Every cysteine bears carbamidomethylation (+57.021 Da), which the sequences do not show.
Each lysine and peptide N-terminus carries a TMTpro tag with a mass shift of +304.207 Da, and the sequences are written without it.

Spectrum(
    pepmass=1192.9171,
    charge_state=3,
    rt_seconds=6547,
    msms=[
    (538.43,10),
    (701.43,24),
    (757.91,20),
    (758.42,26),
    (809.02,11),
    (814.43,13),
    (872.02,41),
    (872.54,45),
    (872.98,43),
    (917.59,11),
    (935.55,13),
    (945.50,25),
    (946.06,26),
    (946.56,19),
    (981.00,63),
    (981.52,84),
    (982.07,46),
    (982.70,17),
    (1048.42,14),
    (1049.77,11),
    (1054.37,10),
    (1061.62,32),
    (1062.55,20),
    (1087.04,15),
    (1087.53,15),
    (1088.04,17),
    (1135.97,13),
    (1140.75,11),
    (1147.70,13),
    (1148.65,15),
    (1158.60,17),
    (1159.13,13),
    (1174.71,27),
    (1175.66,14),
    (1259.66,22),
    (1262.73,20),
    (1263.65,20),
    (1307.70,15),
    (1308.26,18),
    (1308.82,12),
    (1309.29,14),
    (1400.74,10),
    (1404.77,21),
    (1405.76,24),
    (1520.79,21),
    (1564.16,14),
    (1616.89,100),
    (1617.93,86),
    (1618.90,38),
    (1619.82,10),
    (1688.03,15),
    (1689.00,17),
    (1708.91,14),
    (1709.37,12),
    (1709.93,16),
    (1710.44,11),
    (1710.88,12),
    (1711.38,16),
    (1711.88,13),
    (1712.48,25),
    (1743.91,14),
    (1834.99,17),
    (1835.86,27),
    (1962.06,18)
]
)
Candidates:
#1 MQWGQIVDHDLDFAPDTELGSSEYSK | 99%
Theoretical neutral mass: 3575.7376 Da
Matched intensity: 45%
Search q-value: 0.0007
Neutral mass: 3575.729 Da
Order taken from the database: M1-Q5, I6-V7, H9-D10, P15-D16, T17-E18, G20-S21, S22-E23
Assignments:
538.43: y2
701.43: y3
757.91: b10^2+
809.02: y12^2+
814.43: b11^2+
872.02: b12^2+
917.59: y5
935.55: b5
945.50: b13^2+
981.00: b14^2+
1061.62: y7
1062.55: y7 isotope
1087.04: b16^2+
1147.70: b7
1174.71: y8
1175.66: y8 isotope
1262.73: b8
1263.65: b8 isotope
1404.77: y10
1564.16: b25^2+
1616.89: y12
1617.93: y12 isotope
1688.03: y13
1689.00: y13 isotope
1834.99: y14

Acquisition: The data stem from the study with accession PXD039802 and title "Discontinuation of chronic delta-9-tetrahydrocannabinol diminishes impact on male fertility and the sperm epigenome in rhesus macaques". The sample comes from Macaca mulatta. Experimental condition: run type: fraction series; material: seminal fluid; mixed conditions: pre-THC, moderate THC, heavy THC and post-discontinuation samples plus pooled reference. The protein sample was treated with trypsin for digestion. Instrument for these spectra: Orbitrap Fusion. Fragment m/z values are accurate only to about 0.5.